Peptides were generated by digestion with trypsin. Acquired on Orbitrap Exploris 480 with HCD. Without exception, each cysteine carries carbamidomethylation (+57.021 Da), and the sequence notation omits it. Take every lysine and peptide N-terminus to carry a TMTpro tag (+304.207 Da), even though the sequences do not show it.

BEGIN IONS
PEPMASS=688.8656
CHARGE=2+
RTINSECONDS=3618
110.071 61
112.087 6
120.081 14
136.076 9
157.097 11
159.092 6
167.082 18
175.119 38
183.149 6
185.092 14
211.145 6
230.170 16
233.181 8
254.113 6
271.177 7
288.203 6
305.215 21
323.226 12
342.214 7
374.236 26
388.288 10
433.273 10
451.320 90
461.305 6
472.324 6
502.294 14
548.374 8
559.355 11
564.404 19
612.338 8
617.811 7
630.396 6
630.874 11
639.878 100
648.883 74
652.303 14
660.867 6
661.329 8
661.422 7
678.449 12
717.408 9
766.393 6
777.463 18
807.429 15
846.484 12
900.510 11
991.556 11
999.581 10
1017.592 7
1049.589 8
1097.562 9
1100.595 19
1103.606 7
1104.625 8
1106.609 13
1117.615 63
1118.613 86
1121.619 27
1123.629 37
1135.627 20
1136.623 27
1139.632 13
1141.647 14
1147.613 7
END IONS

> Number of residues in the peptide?
Residue count: 9.

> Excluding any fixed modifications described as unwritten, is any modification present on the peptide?
Yes. Modification entry: phosphorylation on S2.

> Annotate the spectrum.
175.119: y1 +R; 288.203: y2 +L; 472.324: y4 +LA; 559.355: y5 +S; 630.396: y6 +A; 777.463: y7 +F; 433.273: b1 +Q; 271.177: y2-NH3; 342.214: y3-NH3; 846.484: y8-H3PO4; 502.294: b2-H3PO4; 807.429: b5-H3PO4; 991.556: b7-H3PO4; 639.878: precursor-H3PO4²⁺; 112.087: R-NH3 immonium; 120.081: F immonium; 305.215: intact tag

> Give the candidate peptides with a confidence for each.
* QS(+79.97)FASLALR (near certain)